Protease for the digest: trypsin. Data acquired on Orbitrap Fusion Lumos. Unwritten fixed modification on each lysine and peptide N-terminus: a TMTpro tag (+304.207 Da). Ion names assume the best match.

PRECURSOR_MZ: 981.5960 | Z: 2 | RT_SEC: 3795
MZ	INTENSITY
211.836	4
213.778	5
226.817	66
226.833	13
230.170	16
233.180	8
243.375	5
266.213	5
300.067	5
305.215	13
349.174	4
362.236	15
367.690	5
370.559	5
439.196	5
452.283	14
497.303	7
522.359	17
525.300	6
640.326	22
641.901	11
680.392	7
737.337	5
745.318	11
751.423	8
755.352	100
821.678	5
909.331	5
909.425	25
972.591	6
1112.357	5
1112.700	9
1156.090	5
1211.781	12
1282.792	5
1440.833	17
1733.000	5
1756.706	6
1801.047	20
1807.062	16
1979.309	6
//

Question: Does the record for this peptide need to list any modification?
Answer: Modifications to report: none.

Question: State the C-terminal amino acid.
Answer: Lysine, K.

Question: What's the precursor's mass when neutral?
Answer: The expression (m/z − 1.00728) × 2 evaluates to 1961.177 Da.

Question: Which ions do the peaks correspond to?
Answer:
522.359: y2 +AK
751.423: y4 +ND
1282.792: y6 +KV
641.901: y6(2+)
452.283: b1 +F
680.392: b3 +ID
1112.700: b4 +K
1211.781: b5 +V
1440.833: b7 +ND
972.591: prec-H2O(2+)
305.215: tag ion

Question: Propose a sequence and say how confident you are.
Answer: FIDKVNDAK
Confidence in the match: strong, 95%

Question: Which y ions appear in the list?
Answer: y2, y4 and y6.

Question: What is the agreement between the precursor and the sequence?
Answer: The m/z calculates to 981.5957, so the error is +0.4 ppm.